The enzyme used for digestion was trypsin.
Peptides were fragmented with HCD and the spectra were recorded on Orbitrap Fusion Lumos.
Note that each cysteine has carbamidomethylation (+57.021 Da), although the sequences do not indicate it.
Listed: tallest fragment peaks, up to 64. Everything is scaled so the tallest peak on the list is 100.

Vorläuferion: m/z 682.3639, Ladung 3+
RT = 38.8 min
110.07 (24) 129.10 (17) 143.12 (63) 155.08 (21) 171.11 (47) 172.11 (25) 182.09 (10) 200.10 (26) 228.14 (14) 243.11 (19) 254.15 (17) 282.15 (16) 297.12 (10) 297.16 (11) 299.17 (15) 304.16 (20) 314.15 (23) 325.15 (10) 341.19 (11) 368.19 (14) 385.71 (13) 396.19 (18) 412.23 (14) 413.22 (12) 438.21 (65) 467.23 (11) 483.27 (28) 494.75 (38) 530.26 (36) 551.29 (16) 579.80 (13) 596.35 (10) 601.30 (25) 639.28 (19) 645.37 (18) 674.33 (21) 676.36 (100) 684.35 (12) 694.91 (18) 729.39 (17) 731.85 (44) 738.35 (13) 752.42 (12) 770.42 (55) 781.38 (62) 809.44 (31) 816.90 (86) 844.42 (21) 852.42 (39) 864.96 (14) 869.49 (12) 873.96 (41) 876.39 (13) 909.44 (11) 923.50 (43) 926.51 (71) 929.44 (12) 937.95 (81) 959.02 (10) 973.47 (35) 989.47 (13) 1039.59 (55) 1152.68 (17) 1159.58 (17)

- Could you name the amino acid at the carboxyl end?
  K, lysine.

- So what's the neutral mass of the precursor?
  2044.070 Da, i.e. (m/z − 1.00728) × 3.

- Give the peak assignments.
  m/z 110.07: immonium H
m/z 129.10: y1-18
m/z 143.12: int. AV-28
m/z 171.11: int. AV
m/z 172.11: a2
m/z 182.09: b2-18
m/z 200.10: b2
m/z 282.15: b3-17
m/z 299.17: b3
m/z 341.19: y3
m/z 385.71: y8(2+)
m/z 412.23: y4
m/z 438.21: b8-18(2+)
m/z 483.27: y5
m/z 494.75: b9-18(2+)
m/z 551.29: b10-18(2+)
m/z 579.80: b11-18(2+)
m/z 596.35: y6
m/z 639.28: b6-18
m/z 645.37: y13(2+)
m/z 676.36: prec-18(3+)
m/z 694.91: y14(2+)
m/z 738.35: b7-18
m/z 752.42: y15(2+)
m/z 770.42: y8
m/z 809.44: y16(2+)
m/z 864.96: y17-18(2+)
m/z 869.49: y9
m/z 873.96: y17(2+)
m/z 876.39: b8-17
m/z 923.50: y18(2+)
m/z 926.51: y10
m/z 959.02: y19(2+)
m/z 989.47: b9-17
m/z 1039.59: y11
m/z 1152.68: y12
m/z 1159.58: b11-17

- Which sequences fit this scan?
  QAVENDVHILGVSSLAAGHK
Match probability: 99%